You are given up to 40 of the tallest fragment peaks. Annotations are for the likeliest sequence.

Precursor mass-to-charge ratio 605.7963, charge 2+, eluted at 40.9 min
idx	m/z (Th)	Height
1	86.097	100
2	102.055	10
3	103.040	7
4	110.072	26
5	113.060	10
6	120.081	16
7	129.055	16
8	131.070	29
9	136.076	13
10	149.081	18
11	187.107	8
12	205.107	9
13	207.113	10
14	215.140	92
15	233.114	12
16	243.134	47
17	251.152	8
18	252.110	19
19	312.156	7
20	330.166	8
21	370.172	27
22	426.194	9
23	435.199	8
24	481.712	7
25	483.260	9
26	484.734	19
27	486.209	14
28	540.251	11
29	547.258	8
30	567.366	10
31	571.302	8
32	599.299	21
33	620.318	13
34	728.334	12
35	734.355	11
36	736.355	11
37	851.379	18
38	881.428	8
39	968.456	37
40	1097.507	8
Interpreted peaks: 233.11 y2 +DV | 370.17 y3 +H | 483.26 y4 +L | 620.32 y5 +H | 734.36 y6 +N | 881.43 y7 +F | 968.46 y8 +S | 484.73 y8(2+) | 1097.51 y9 +E | 243.13 b2 +LE | 330.17 b3 +S | 728.33 b6 +FNH | 547.26 b9(2+) +LHD | 540.25 y9-H2O(2+) | 312.16 b3-H2O | 215.14 a2 | 251.15 int HL | 252.11 int NH | 486.21 int SFNH | 86.10 imm L/I | 102.06 imm E | 110.07 imm H | 120.08 imm F
Suggested sequence: LESFNHLHDV - 99%
Modifications: none
Theoretical neutral mass: 1209.5778 Da
Explained intensity: 71%
Bonds covered: 9 of 9
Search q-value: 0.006
Neutral mass: 1209.578 Da
Cleavage: one end was not made by the enzyme
Order not shown by the fragments: none

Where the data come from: Sample organism: Arabidopsis thaliana. Untargeted peptidome profiling of salicylic acid-treated Arabidopsis thaliana wild-type leaves to identify endogenous peptides, including the PR1-derived cytokine CAPE9. Recorded for this sample: material: Leaf; genotype: wild type; treatment: salicylic acid. The protease here was trypsin. Instrument | Q Exactive HF.